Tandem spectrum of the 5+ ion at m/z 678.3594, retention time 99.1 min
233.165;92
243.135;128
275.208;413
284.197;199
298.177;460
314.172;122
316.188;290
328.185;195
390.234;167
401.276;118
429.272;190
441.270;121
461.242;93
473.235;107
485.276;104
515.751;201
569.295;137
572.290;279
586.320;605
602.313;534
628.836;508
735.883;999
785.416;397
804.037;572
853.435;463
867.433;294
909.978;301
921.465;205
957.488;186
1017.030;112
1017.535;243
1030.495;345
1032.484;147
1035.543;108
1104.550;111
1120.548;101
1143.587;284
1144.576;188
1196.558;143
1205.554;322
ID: TKENILEEFSKVTEGLVDVILYHQPDDKK
Estimated confidence: 0.99
Modified residues: none
Monoisotopic mass: 3386.7610 Da
Mass error: -0.1 ppm
Bond coverage: 15 of 28
From protein: Heterogeneous nuclear ribonucleoprotein Q (Hnrnpr, Q8VHM5)
Protein positions: 258-286
Measured neutral mass: 3386.761 Da
Peak assignments:
275.208,y2
390.234,y3
602.313,y5
867.433,y7
1030.495,y8
515.751,y8^2
1143.587,y9
572.290,y9^2
628.836,y10^2
735.883,y12^2
785.416,y13^2
473.235,b4
586.320,b5
957.488,b8
1104.550,b9
853.435,b15^2
569.295,b15^3
909.978,b16^2
1017.030,b18^2
243.135,int. LE
314.172,int. VDV
328.185,int. LVD
441.270,int. DVIL
1017.535,b18^2 M+1

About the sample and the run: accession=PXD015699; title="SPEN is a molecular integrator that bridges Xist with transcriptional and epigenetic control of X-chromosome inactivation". Taxon: Mus musculus. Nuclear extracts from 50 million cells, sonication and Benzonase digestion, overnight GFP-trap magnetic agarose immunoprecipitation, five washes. Sample details: material: nuclear extract; extract: GFP-trap immunoprecipitate. Protein cleavage by trypsin. The peptide ions were fragmented by HCD; the mass spectrometer was Q Exactive HF-X.